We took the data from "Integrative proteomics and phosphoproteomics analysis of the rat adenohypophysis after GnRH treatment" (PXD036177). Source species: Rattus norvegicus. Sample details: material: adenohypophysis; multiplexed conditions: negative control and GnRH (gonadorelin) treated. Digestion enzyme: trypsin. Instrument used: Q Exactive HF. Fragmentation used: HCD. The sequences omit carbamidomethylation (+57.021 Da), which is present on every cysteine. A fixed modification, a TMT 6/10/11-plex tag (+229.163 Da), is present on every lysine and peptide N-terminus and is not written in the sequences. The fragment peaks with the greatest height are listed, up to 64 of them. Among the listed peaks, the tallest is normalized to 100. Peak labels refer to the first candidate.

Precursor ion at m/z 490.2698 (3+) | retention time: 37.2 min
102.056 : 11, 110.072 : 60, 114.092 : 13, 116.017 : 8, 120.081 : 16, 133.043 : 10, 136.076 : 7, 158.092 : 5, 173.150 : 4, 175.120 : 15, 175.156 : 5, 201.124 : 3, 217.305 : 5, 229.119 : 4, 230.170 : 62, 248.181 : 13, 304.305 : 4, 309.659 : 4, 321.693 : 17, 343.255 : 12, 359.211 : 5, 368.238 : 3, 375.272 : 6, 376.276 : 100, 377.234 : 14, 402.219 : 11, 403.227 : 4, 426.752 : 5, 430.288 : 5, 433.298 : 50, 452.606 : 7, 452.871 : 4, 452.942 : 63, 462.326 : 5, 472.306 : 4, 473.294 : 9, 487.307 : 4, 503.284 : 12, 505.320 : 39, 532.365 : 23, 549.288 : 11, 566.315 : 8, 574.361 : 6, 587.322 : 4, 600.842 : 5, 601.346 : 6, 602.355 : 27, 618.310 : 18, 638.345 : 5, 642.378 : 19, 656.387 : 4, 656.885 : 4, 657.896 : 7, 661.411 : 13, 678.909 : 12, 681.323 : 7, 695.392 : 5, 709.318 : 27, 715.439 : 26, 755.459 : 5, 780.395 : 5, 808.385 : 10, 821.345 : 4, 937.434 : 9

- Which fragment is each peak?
  376.276	y1
433.298	y2
532.365	y3
661.411	y4
402.219	b2
549.288	b3
709.318	b4
808.385	b5
937.434	b6
681.323	a4
780.395	a5
102.056	imm. E
120.081	imm. F
133.043	imm. C(cam)
230.170	tag ion

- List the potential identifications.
  GDFCVEVGK
How sure: 0.99

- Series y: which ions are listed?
  y1, y2, y3 and y4.